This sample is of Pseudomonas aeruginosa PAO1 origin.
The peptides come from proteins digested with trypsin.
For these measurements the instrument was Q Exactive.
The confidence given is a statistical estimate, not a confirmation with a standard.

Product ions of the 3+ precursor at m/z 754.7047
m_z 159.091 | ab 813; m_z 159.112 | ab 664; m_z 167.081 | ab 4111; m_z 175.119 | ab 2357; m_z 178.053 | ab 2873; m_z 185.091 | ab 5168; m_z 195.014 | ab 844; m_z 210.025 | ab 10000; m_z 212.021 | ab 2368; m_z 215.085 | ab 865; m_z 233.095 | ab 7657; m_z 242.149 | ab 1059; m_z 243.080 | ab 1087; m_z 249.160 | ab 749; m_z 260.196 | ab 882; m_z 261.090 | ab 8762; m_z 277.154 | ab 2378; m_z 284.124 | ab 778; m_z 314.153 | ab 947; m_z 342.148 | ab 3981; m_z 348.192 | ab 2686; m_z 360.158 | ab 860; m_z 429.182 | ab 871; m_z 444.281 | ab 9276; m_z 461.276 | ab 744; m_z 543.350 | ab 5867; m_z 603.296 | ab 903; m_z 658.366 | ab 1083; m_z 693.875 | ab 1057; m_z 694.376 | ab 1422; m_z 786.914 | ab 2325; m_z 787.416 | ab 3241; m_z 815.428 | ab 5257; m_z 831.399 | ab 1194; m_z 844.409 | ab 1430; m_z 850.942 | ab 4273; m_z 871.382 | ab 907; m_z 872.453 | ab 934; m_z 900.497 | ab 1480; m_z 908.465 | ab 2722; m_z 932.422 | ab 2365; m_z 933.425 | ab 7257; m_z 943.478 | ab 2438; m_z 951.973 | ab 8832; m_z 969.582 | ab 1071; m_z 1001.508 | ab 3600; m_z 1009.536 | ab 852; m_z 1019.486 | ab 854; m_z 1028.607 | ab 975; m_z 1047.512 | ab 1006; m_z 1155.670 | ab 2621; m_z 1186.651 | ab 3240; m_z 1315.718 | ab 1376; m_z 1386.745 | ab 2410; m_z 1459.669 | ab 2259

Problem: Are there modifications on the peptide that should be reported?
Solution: No, nothing to report.

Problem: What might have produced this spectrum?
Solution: {"EMVSDAGWAEGTKIEDVPSIK": "confident"}

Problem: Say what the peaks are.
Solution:
- 159.091: Imm-W
- 167.081: internal-PS-H2O
- 185.091: internal-PS
- 233.095: a2
- 243.080: b2-H2O
- 260.196: y2
- 261.090: b2
- 342.148: b3-H2O
- 360.158: b3
- 429.182: b4-H2O
- 444.281: y4
- 543.350: y5
- 693.875: y13^2+
- 694.376: y13^2+ isotope
- 786.914: y14^2+
- 787.416: y7
- 815.428: y15^2+
- 850.942: y16^2+
- 900.497: y8
- 908.465: y17^2+
- 951.973: y18^2+
- 1001.508: y19^2+
- 1028.607: y9
- 1186.651: y11
- 1315.718: y12
- 1386.745: y13